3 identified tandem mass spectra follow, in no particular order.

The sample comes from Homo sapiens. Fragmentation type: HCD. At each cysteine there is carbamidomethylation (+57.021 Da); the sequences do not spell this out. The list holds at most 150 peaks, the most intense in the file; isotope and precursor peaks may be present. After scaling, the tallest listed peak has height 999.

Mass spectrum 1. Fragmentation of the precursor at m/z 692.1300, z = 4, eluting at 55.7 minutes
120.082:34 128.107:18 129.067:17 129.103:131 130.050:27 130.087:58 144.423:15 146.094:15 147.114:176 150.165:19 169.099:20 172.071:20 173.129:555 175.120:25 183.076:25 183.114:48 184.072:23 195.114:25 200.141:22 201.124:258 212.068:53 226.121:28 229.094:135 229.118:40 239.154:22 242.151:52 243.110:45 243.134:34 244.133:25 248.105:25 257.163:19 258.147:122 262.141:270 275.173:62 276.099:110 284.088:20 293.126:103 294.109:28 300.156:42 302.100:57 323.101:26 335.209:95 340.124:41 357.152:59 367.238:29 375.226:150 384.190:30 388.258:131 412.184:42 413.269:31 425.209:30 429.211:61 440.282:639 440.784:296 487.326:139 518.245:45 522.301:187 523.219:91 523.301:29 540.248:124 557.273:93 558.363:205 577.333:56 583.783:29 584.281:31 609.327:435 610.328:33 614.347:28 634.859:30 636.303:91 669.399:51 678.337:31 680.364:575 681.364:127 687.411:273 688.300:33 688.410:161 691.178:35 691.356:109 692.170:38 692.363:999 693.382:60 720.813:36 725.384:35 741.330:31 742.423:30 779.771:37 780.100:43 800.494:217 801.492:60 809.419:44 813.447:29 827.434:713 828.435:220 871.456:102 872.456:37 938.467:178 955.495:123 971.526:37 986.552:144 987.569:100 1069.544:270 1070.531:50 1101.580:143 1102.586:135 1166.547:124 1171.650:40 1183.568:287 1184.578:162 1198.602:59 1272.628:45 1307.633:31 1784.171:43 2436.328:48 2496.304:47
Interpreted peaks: 147.114: y(1), 262.141: y(2), 375.226: y(3), 522.301: y(4), 609.327: y(5), 680.364: y(6), 827.434: y(7), 955.495: y(8), 1069.544: y(9), 129.103: y(1)-H2O, 130.087: y(1)-NH3, 244.133: y(2)-H2O, 809.419: y(7)-H2O, 938.467: y(8)-NH3, 1166.547: y(10)-NH3, 583.783: y(10)-NH3++, 357.152: NNQ internal, 429.211: SLNN internal, 120.082: imm(F), 523.301: y(4) 13C, 584.281: y(10)-NH3++ 13C, 610.328: y(5) 13C, 681.364: y(6) 13C, 828.435: y(7) 13C
Match: KVKSREREQIKSLNNQFASFIDK
Chance of being right: 0.90
Taxon: Homo sapiens | Observed mass: 2764.491 Da | Order taken from the database: K1-N14

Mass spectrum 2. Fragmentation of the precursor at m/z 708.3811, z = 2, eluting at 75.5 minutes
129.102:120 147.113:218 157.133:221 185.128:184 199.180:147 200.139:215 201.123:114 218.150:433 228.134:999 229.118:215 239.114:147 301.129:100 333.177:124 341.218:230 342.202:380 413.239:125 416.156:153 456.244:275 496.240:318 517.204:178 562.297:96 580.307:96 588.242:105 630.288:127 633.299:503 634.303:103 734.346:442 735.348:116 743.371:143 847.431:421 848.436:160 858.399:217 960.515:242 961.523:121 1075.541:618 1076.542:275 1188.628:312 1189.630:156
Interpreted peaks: 147.113: y(1), 218.150: y(2), 333.177: y(3), 496.240: y(4), 633.299: y(5), 734.346: y(6), 847.431: y(7), 960.515: y(8), 1075.541: y(9), 1188.628: y(10), 228.134: b(2), 341.218: b(3), 456.244: b(4), 129.102: y(1)-H2O, 201.123: y(2)-NH3, 200.139: a(2), 229.118: ID internal, 239.114: TH internal, 301.129: HY internal, 342.202: IID internal, 416.156: HYD internal, 517.204: THYD internal, 634.303: y(5) 13C, 735.348: y(6) 13C, 848.436: y(7) 13C, 961.523: y(8) 13C, 1076.542: y(9) 13C, 1189.630: y(10) 13C
Match: (+43.01)-AIIDILTHYDAK
Chance of being right: 0.99
Taxon: Homo sapiens | Observed mass: 1414.748 Da | Order taken from the database: A1-I2

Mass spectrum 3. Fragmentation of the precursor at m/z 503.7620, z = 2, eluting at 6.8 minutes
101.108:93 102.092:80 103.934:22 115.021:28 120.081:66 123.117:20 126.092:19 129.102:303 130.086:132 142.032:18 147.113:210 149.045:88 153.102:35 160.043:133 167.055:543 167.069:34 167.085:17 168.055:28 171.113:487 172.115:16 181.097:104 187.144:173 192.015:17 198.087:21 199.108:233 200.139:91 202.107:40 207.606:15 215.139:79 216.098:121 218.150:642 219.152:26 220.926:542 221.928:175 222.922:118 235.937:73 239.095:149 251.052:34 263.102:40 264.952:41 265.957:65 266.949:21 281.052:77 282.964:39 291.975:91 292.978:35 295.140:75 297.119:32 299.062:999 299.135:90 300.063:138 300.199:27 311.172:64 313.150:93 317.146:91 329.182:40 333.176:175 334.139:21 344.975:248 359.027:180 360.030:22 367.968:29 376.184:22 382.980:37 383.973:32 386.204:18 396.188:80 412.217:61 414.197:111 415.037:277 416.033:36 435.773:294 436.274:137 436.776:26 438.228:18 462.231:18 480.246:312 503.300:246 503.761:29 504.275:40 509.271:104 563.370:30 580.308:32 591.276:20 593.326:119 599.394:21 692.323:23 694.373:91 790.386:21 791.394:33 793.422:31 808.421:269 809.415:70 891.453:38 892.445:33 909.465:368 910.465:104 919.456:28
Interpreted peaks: 147.113: y(1), 218.150: y(2), 333.176: y(3), 480.246: y(4), 593.326: y(5), 694.373: y(6), 808.421: y(7), 909.465: y(8), 199.108: b(2), 313.150: b(3), 414.197: b(4), 129.102: y(1)-H2O, 130.086: y(1)-NH3, 200.139: y(2)-H2O, 462.231: y(4)-H2O, 791.394: y(7)-NH3, 891.453: y(8)-H2O, 892.445: y(8)-NH3, 181.097: b(2)-H2O, 295.140: b(3)-H2O, 396.188: b(4)-H2O, 509.271: b(5)-H2O, 171.113: a(2), 386.204: a(4), 503.761: prec++, 299.135: TNT-H2O internal, 311.172: NTI-H2O internal, 317.146: TNT internal, 329.182: NTI internal, 334.139: FDA internal, 376.184: IFD internal, 101.108: imm(K), 120.081: imm(F), 172.115: a(2) 13C, 219.152: y(2) 13C, 910.465: y(8) 13C
Match: PTNTIFDAK
Chance of being right: 0.99
Taxon: Homo sapiens | Observed mass: 1005.509 Da | Order taken from the database: none